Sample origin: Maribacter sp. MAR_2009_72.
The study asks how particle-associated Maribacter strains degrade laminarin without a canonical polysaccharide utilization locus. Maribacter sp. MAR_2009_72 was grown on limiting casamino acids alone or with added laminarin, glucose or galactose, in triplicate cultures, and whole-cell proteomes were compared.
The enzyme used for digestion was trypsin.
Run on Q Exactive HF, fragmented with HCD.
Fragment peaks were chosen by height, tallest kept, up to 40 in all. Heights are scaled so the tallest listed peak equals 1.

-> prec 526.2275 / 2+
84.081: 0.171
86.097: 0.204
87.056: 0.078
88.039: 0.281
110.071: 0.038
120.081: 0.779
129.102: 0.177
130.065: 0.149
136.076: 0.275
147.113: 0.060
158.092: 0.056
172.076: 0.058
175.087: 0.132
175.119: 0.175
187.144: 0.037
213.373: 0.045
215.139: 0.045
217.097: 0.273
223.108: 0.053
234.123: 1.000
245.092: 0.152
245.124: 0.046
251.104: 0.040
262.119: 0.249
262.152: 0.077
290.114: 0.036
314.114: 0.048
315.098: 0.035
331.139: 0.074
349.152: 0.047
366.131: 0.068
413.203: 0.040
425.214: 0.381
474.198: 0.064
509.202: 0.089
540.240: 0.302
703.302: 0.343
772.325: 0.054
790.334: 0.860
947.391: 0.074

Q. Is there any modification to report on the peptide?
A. The answer is no.

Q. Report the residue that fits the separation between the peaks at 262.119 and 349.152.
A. Observed difference: 87.033. Matching residue: serine (S). Residue mass: 87.032.

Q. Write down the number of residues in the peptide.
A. 8 residues long.

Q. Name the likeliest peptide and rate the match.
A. NFSYDYSR [0.99]

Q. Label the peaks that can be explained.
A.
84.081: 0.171 ?
86.097: 0.204 ?
87.056: 0.078 a1
88.039: 0.281 D immonium
110.071: 0.038 ?
120.081: 0.779 F immonium
129.102: 0.177 ?
130.065: 0.149 ?
136.076: 0.275 Y immonium
147.113: 0.060 ?
158.092: 0.056 y1-NH3
172.076: 0.058 ?
175.087: 0.132 ?
175.119: 0.175 y1
187.144: 0.037 ?
213.373: 0.045 ?
215.139: 0.045 ?
217.097: 0.273 ?
223.108: 0.053 internal SY-CO
234.123: 1.000 a2
245.092: 0.152 b2-NH3
245.124: 0.046 y2-NH3
251.104: 0.040 internal SY
262.119: 0.249 b2
262.152: 0.077 y2
290.114: 0.036 ?
314.114: 0.048 ?
315.098: 0.035 ?
331.139: 0.074 b3-H2O
349.152: 0.047 b3
366.131: 0.068 internal SYD
413.203: 0.040 ?
425.214: 0.381 y3
474.198: 0.064 ?
509.202: 0.089 ?
540.240: 0.302 y4
703.302: 0.343 y5
772.325: 0.054 y6-H2O
790.334: 0.860 y6
947.391: 0.074 ?

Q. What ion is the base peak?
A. That's a2 at m/z 234.123, in other words the first 2 residues (NF), charge 1+, minus CO.

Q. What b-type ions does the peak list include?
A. b2 and b3.